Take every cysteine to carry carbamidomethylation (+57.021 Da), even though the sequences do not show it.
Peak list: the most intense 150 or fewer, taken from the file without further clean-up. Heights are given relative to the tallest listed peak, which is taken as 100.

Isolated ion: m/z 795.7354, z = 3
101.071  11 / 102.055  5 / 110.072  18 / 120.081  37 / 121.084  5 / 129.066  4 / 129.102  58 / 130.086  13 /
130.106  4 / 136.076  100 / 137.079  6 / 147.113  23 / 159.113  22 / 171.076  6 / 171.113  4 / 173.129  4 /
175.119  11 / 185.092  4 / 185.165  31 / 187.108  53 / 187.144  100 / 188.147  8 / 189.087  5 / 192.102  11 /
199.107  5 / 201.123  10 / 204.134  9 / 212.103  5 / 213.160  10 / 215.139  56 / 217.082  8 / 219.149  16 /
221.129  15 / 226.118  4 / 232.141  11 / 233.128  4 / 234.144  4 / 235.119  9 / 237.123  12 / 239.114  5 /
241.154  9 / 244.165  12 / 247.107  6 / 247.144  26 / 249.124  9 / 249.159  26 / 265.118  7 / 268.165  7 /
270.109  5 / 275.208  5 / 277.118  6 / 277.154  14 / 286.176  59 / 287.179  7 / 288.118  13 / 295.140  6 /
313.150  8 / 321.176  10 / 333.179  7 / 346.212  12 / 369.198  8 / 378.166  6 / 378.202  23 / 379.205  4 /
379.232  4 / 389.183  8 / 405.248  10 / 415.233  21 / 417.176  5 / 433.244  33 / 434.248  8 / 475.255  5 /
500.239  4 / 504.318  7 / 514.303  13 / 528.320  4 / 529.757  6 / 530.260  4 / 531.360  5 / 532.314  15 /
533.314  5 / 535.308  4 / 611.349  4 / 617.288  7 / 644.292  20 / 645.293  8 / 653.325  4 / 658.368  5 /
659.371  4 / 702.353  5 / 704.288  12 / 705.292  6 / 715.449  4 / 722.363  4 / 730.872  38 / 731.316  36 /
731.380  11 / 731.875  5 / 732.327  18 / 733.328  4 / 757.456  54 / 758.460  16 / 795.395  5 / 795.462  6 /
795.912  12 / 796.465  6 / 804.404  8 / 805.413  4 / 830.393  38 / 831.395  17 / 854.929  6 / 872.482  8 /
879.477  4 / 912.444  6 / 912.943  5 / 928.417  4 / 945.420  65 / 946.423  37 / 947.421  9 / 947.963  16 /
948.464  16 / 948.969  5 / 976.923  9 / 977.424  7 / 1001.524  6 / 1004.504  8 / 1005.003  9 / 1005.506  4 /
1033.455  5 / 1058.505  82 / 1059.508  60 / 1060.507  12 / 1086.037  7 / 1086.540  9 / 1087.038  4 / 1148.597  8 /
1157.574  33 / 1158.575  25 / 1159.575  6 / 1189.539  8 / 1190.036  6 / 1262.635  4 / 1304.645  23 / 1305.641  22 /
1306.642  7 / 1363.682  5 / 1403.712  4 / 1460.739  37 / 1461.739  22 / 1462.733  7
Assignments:
* 102.055 = immonium E
* 120.081 = immonium F
* 121.084 = immonium F isotope
* 129.102 = y1-18
* 130.086 = y1-17
* 130.106 = y1-18 isotope
* 136.076 = immonium Y
* 137.079 = immonium Y isotope
* 147.113 = y1
* 187.144 = a2
* 188.147 = a2 isotope
* 215.139 = b2
* 270.109 = internal ADT-18
* 275.208 = y2
* 288.118 = internal ADT
* 295.140 = internal PTN-18
* 313.150 = internal PTN
* 378.202 = b3
* 379.205 = b3 isotope
* 379.232 = y7^2
* 531.360 = y5
* 611.349 = internal PEGAKK
* 704.288 = internal PTNFED
* 705.292 = internal PTNFED isotope
* 722.363 = y13-17^2
* 730.872 = y13^2
* 731.380 = y13^2 isotope
* 731.875 = y13^2 2nd isotope
* 757.456 = y7
* 758.460 = y7 isotope
* 804.404 = y14^2
* 854.929 = y15^2
* 872.482 = y8
* 912.444 = y16^2
* 912.943 = y16^2 isotope
* 947.963 = y17^2
* 948.464 = y17^2 isotope
* 948.969 = y17^2 2nd isotope
* 1001.524 = y9
* 1004.504 = y18^2
* 1005.003 = y18^2 isotope
* 1005.506 = y18^2 2nd isotope
* 1086.037 = y19^2
* 1086.540 = y19^2 isotope
* 1087.038 = y19^2 2nd isotope
* 1148.597 = y10
* 1262.635 = y11
* 1363.682 = y12
* 1460.739 = y13
* 1461.739 = y13 isotope
* 1462.733 = y13 2nd isotope
Candidate: TLYLADTFPTNFEDPEGAKKK
Posterior probability: 99%
Alternatives: none
Elemental formula: C109H165N25O35
Explained intensity: 39%
Backbone bonds with an ion: 16 of 20
Residues the ladder does not order: T1-L2, P15-E16, G17-K19
Probable co-eluting peptide: SVVFVIDVSGSMHGR [z=2] - y1 175.119, b2 187.108, y2 232.141, b3 286.176, y3 369.198, b4 433.244, y4 500.239, b5 532.314, y6 644.292, y8 830.393, y9 945.420, y10 1058.505, y11 1157.574, y12 1304.645, y13 1403.712

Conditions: For digestion, trypsin was used. Data were collected on Q Exactive HF-X.